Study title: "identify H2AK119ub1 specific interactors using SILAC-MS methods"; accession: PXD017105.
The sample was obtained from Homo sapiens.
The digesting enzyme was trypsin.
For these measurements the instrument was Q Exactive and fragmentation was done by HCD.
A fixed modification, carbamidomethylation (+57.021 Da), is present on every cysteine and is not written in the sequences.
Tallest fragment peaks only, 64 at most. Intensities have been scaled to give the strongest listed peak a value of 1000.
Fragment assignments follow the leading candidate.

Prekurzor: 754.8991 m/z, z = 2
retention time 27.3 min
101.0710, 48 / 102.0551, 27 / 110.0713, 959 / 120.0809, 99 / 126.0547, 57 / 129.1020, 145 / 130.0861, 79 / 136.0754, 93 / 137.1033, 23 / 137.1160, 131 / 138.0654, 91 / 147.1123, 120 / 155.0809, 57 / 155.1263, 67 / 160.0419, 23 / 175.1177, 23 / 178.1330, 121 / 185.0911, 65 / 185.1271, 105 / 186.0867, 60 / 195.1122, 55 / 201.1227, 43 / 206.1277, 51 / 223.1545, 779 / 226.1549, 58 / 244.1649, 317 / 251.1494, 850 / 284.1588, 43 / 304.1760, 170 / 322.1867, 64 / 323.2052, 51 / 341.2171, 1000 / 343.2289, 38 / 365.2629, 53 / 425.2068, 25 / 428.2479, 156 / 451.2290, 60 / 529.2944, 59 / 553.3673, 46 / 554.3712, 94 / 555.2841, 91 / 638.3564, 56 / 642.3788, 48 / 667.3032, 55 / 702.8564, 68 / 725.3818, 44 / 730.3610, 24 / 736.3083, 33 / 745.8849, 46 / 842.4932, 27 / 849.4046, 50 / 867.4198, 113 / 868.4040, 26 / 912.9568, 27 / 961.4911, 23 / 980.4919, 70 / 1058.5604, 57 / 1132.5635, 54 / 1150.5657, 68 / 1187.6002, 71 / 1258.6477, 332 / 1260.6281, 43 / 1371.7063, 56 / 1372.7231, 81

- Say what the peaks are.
  - y1+, 147.1123
- y2+, 244.1649
- y3+, 341.2171
- y4+, 428.2479
- y5+, 529.2944
- y6+, 642.3788
- y8+, 842.4932
- y10+, 1058.5604
- y11+, 1187.6002
- y12+, 1258.6477
- b2+, 251.1494
- b3+, 322.1867
- b4+, 451.2290
- b6+, 667.3032
- b8+, 867.4198
- b9+, 980.4919
- y1-H2O+, 129.1020
- y1-NH3+, 130.0861
- y2-H2O+, 226.1549
- y3-H2O+, 323.2052
- b3-H2O+, 304.1760
- b8-H2O+, 849.4046
- b8-H2O++, 425.2068
- b11-H2O+, 1150.5657
- a2+, 223.1545
- p-H2O++, 745.8849
- SP internal, 185.0911
- LA internal, 185.1271
- PP internal, 195.1122
- SL internal, 201.1227
- imm E, 102.0551
- imm H, 110.0713

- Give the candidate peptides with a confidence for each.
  {"HLAESESLLTSPPK": 0.99}

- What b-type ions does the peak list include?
  b2, b3, b4, b6, b8 and b9.

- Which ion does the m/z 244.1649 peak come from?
  The signal at m/z 244.1649 is annotated y2+: the last 2 residues (PK), charge 1+.

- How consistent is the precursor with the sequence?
  m/z calculated: 754.9014. Resulting error: -3.0 ppm.